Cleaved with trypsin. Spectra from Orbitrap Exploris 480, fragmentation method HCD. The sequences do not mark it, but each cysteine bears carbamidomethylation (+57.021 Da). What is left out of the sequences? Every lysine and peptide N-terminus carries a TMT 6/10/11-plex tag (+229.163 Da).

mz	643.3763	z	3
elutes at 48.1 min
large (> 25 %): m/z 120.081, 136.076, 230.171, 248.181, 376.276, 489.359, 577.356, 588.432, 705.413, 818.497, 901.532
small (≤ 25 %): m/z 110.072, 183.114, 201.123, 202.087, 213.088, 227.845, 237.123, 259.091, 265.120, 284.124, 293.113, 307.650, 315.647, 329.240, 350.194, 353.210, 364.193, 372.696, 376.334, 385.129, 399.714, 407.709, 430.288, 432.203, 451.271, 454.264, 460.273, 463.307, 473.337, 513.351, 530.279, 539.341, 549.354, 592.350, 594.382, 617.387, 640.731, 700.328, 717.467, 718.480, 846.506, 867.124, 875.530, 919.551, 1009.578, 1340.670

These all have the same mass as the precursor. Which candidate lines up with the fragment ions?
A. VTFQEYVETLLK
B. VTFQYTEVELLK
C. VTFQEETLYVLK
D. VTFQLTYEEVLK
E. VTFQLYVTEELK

Chosen: D (VTFQLTYEEVLK). Looking at matched b and y ions, we get 6 for A, 6 for B, 8 for C, 12 for D and 7 for E.

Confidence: 0.99
Fragment annotation: 376.276 y1, 489.359 y2, 588.432 y3, 717.467 y4, 846.506 y5, 1009.578 y6, 329.240 b1, 430.288 b2, 577.356 b3, 705.413 b4, 818.497 b5, 919.551 b6, 901.532 b6-H2O, 549.354 a3, 237.123 internal TY-CO, 259.091 internal EE, 265.120 internal TY, 293.113 internal YE, 120.081 imm. F, 136.076 imm. Y, 230.171 whole tag